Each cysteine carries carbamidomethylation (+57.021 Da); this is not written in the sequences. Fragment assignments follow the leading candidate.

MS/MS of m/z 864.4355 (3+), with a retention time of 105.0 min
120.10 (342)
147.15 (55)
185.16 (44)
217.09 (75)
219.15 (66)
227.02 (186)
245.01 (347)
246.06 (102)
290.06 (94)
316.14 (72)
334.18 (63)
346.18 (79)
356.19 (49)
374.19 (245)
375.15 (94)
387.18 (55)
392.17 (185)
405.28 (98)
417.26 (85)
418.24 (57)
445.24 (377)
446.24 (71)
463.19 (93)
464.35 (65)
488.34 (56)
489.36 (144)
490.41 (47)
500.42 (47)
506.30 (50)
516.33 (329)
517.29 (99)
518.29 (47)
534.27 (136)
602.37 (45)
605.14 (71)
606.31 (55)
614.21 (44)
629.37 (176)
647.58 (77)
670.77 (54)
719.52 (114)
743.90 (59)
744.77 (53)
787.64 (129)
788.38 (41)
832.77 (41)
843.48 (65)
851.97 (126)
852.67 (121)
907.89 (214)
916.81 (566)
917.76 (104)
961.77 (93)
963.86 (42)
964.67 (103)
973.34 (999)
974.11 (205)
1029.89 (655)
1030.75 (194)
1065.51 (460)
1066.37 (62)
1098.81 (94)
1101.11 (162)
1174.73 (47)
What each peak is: 147.15 y(1) +K | 489.36 y(5) | 719.52 y(7) +TE | 961.77 y(9) +EI | 1098.81 y(10) +H | 743.90 y(13)++ +FLQ | 787.64 y(14)++ +S | 851.97 y(15)++ +E | 916.81 y(16)++ +E | 973.34 y(17)++ +L | 1029.89 y(18)++ +L | 1065.51 y(19)++ +A | 245.01 b(2) +ED | 392.17 b(3) +F | 463.19 b(4) +A | 534.27 b(5) +A | 227.02 b(2)-H2O | 374.19 b(3)-H2O | 516.33 b(5)-H2O | 629.37 b(6)-H2O | 217.09 a(2) | 506.30 a(5) | 445.24 b(4)-H2O or b(8)++ | 120.10 F immonium | 490.41 y(5) M+1 | 517.29 b(5)-H2O M+1
Match: EDFAALLEESFLQHEITEGSVVK
Confidence: very high
Modifications: none; Formula: C116H179N27O40; Precursor error: +1.7 ppm; Explained intensity: 67%; Backbone bonds with an ion: 14 of 22; Precursor neutral mass: 2590.285 Da

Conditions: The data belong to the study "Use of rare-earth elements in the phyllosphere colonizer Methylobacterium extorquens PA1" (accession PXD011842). The sample under study is from Methylorubrum extorquens PA1. The sample: strain: PA1; material: bacterial cells. Protein cleavage by trypsin. MS instrument: Orbitrap Fusion | fragmentation: HCD. Fragment tolerance: 0.5 m/z.